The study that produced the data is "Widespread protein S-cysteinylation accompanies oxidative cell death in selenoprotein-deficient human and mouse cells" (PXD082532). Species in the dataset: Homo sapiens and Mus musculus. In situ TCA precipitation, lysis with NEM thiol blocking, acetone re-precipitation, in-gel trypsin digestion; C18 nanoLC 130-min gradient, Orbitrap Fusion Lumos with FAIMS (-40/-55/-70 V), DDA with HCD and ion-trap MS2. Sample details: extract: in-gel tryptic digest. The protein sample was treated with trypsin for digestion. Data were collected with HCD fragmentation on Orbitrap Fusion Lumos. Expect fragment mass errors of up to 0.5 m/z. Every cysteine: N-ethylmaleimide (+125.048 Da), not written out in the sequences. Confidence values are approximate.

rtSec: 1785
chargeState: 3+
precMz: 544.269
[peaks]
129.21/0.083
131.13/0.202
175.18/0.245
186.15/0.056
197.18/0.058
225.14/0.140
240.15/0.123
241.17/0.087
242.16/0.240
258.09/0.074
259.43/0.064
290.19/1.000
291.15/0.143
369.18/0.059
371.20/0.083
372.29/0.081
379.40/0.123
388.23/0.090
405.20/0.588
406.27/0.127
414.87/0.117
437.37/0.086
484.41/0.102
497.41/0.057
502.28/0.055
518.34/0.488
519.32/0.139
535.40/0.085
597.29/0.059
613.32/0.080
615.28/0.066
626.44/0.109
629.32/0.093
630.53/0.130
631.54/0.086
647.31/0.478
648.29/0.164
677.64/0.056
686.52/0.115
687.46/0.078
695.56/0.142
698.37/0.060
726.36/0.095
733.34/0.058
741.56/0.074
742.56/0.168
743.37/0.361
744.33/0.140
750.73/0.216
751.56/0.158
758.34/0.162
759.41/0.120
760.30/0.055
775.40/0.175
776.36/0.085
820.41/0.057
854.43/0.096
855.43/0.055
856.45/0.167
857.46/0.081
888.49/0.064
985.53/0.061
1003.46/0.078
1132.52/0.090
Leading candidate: QEM(+15.99)LKEMPLQDPR
How sure: likely, 70%
Next best: QEMLKEM(+15.99)PLQDPR (long shot, 25%)
Positional isomers that this scan does not fully resolve.
Source protein: Ubiquinol-cytochrome-c reductase complex assembly factor 3 (UQCC3, Q6UW78)
Residues: 36-48
Protein's organism: Homo sapiens
Annotated peaks for the first candidate: 175.18 = y1+, 856.45 = y7+, 405.20 = b3+, 518.34 = b4+, 775.40 = b6+, 1003.46 = b8+, 502.28 = b8++, 369.18 = y3-H2O+, 497.41 = y4-H2O+, 484.41 = y8-H2O++, 240.15 = b2-H2O+, 629.32 = b5-NH3+, 758.34 = b6-NH3+, 379.40 = b6-H2O++, 888.49 = b7-H2O+, 388.23 = b6++ or b3-NH3+, 406.27 = b3+ M+1, 519.32 = b4+ M+1, 776.36 = b6+ M+1, 857.46 = y7+ M+1